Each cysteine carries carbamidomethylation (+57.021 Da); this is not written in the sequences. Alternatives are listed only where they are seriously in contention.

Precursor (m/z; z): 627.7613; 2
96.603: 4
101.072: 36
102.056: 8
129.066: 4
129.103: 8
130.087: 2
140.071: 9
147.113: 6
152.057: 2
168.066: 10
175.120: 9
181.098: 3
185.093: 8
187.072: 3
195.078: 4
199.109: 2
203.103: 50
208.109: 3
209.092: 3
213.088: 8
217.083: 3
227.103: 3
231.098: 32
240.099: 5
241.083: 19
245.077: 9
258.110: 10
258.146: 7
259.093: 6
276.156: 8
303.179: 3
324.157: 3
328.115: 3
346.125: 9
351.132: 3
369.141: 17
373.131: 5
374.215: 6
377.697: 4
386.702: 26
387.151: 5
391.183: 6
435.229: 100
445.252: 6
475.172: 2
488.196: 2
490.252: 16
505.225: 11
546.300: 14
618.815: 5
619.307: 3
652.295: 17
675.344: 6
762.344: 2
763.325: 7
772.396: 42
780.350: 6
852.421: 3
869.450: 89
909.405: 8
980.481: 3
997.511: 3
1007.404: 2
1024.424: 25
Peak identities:
* 101.072 = Imm-Q
* 102.056 = Imm-E
* 129.103 = y_1-H2O
* 130.087 = y_1-NH3
* 147.113 = y_1
* 203.103 = a_2
* 213.088 = b_2-H2O
* 231.098 = b_2
* 258.146 = y_2-H2O
* 276.156 = y_2
* 328.115 = b_3-H2O
* 346.125 = b_3
* 391.183 = y_3
* 475.172 = b_4
* 488.196 = y_4-NH3
* 505.225 = y_4
* 652.295 = y_5
* 762.344 = y_6-H2O
* 763.325 = y_6-NH3
* 780.350 = y_6
* 909.405 = y_7
* 1007.404 = y_8-NH3
* 1024.424 = y_8
Best candidate: TEDEQFNDEK
Confidence: almost certain
Also possible: none found
Elemental formula: C51H75N13O24; Precursor error: +2.6 ppm; Matched intensity: 36%; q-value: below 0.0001; Protein's organism: Homo sapiens; Order not shown by the fragments: T1-E2

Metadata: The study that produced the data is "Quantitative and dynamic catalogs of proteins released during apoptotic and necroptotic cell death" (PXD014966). The sample was prepared from Homo sapiens. Digestion: trypsin. Fragmentation was carried out by HCD.